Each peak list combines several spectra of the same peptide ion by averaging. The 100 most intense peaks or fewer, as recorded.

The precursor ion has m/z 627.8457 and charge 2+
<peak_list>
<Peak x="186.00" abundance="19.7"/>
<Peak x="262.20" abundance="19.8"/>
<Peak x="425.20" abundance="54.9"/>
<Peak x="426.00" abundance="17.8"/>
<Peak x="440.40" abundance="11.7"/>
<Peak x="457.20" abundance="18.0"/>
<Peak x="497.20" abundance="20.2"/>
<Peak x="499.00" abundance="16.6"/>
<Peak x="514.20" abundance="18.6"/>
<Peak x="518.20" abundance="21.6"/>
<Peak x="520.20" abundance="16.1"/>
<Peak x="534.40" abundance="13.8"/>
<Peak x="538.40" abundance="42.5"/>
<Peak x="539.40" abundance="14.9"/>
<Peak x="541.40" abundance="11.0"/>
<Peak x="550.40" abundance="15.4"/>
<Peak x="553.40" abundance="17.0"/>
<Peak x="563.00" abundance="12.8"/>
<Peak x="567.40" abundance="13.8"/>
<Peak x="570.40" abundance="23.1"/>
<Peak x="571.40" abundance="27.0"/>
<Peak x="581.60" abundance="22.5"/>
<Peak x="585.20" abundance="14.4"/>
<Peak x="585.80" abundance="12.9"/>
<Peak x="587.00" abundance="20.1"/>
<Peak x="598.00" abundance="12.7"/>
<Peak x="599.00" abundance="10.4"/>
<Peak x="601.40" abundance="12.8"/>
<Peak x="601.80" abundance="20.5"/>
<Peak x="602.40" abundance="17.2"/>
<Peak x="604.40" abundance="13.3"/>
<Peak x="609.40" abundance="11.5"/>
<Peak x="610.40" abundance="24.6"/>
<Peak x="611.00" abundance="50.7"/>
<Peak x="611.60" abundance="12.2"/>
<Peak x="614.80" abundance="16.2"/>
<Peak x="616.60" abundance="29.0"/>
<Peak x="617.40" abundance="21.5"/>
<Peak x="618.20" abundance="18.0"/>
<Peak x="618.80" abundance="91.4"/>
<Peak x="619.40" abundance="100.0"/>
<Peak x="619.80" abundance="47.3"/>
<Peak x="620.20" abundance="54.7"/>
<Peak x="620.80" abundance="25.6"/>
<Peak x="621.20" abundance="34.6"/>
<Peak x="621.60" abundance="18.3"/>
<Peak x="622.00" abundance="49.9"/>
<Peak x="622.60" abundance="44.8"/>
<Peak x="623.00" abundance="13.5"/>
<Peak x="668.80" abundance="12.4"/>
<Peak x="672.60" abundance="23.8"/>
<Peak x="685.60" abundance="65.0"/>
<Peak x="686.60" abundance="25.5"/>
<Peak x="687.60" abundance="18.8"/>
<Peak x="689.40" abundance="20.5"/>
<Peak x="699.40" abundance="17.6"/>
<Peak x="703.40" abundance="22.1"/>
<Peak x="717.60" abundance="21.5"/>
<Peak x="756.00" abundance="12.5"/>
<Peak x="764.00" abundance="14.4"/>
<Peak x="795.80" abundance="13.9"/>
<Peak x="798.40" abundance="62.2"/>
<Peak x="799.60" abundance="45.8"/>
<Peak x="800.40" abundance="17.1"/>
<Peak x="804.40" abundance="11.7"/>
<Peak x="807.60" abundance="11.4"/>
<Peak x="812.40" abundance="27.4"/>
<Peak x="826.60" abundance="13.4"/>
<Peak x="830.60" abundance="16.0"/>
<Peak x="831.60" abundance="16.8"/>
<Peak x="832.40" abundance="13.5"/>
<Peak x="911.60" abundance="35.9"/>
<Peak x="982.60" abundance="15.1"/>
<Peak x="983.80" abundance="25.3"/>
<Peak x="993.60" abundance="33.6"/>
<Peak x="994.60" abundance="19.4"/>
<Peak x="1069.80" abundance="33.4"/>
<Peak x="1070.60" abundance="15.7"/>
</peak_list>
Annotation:
ion	m/z
y2	262.20
y3	425.20
y4	538.40
y5	685.60
y6	798.40
y7	911.60
y8	982.60
y9	1069.80
b2	186.00
b5	457.20
b6	570.40
b7	717.60
b8	830.60
b9	993.60
b6-NH3	553.40
b7-H2O	699.40
precursor-H2O^2	618.80
y4 M+1	539.40
y5 M+1	686.60
b9 M+1	994.60
Possible sequences:
1. GQSAILFIYSR	secure
Theoretical neutral mass: 1253.6768 Da
Cleavages seen: 8 of 10

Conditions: Sample origin: Danio rerio. These are CID spectra. Low-resolution MS/MS; allow 0.5 m/z on fragment masses.